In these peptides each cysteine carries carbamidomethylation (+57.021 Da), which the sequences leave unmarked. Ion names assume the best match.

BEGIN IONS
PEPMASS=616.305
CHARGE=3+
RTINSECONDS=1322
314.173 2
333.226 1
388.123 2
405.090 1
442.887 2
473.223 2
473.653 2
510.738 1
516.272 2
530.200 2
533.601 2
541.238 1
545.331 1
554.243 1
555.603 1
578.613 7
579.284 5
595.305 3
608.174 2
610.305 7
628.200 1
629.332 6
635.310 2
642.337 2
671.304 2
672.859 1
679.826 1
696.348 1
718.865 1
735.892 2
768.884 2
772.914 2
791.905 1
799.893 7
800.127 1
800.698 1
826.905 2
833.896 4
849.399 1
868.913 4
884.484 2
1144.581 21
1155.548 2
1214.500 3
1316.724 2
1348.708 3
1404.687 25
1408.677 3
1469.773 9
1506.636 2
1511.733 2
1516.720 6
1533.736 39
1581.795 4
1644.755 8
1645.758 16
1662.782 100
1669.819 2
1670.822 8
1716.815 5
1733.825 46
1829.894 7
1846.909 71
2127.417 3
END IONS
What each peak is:
y13	1662.782
prec	1846.909
y14	1733.825
y12	1533.736
y11	1404.687
y9	1144.581
y13-NH3	1645.758
y13-H2O	1644.755
prec-H2O^3	610.305
y14^3	578.613
y10^2	629.332
y12-NH3	1516.720
y14-NH3	1716.815
b3	314.173
y14-CH4SO	1669.819
y5-NH3	642.337
Peptide call: LAEEM[Oxidation]INEEINDVRR - probable, 90%
Chemical formula: C75H127N23O29S
Bonds covered: 6 of 14
Protein: Uncharacterized protein (AM587_10001612, W2MAG5)
Neutral mass: 1845.893 Da
Residues whose order the peaks leave open: N7-R15

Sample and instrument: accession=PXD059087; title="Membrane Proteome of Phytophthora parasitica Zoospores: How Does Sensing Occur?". Organism of origin: Phytophthora nicotianae. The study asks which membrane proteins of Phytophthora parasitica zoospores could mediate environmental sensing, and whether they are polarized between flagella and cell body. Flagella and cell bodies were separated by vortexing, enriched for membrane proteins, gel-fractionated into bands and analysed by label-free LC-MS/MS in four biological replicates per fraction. Proteolysis: trypsin. Analysis was carried out on timsTOF Pro.